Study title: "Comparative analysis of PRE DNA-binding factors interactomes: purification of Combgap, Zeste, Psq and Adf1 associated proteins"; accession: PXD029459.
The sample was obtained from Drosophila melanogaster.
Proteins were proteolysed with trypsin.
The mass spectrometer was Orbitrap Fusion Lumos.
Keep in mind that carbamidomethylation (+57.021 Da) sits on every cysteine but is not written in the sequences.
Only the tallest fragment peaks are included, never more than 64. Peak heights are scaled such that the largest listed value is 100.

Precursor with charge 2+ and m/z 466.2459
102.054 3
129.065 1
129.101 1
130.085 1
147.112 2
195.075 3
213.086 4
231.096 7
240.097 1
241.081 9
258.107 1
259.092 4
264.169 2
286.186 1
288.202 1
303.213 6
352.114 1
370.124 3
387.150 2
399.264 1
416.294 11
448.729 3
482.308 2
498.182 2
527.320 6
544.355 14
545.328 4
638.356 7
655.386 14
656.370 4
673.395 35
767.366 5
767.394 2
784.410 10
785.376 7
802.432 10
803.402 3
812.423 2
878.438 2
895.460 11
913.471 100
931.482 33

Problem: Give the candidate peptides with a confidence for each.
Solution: EEEQLRK
P(correct): 0.99
Next best: none

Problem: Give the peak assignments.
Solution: 102.054 (a1), 129.101 (y1-18), 130.085 (y1-17), 147.112 (y1), 231.096 (a2), 240.097 (internal-EQ-18), 241.081 (b2-18), 258.107 (internal-EQ), 259.092 (b2), 264.169 (y4-17^2+), 286.186 (y2-17), 303.213 (y2), 370.124 (b3-18), 387.150 (internal-EEQ), 399.264 (y3-17), 416.294 (y3), 498.182 (b4-18), 527.320 (y4-17), 544.355 (y4), 655.386 (y5-18), 656.370 (y5-17), 673.395 (y5), 767.366 (b6-18), 785.376 (b6), 802.432 (y6), 931.482 (parent)

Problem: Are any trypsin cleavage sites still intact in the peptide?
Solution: 1; cleavage was missed after R6.

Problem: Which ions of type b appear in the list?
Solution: b2 and b6.

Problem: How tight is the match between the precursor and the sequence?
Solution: With a calculated m/z of 466.2458, the error comes to +0.2 ppm.